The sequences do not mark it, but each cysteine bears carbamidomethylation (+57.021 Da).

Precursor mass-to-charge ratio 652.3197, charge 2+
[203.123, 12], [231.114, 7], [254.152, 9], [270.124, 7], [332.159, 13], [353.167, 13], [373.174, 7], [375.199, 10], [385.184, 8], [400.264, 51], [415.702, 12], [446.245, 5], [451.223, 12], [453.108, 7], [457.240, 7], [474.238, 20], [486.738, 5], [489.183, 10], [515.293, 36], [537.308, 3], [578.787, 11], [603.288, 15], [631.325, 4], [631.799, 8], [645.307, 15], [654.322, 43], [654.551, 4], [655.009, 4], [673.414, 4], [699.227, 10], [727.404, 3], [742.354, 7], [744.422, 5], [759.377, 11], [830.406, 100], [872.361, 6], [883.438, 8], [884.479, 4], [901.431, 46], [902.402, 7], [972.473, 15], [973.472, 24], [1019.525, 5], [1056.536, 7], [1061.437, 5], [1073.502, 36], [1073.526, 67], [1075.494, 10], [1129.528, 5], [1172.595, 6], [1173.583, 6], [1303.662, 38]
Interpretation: MVTAAAEDDPKR
Est. probability: 99%
Modifications: none | Elemental formula: C53H90N16O20S | Error: +0.8 ppm | Matched intensity: 55% | Cleavages seen: 9 of 11 | Species: Caulobacter vibrioides | Cleavage: one end was not made by the enzyme
Peaks accounted for: a2 (203.123) | b2 (231.114) | b3 (332.159) | b4-H2O (385.184) | y3 (400.264) | y7++ (415.702) | a5 (446.245) | y8++ (451.223) | b5 (474.238) | y9++ (486.738) | y4 (515.293) | y6 (759.377) | y7 (830.406) | y8-H2O (883.438) | y8 (901.431) | y9 (972.473) | y10 (1073.526) | b11 (1129.528) | y11 (1172.595)

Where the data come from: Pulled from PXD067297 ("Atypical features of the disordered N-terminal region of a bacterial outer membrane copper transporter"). The sample under study is from Caulobacter vibrioides NA1000. Recorded for this sample: strain: NA1000; medium: PYE. Enzyme: trypsin. Mass spectrometer: timsTOF Pro.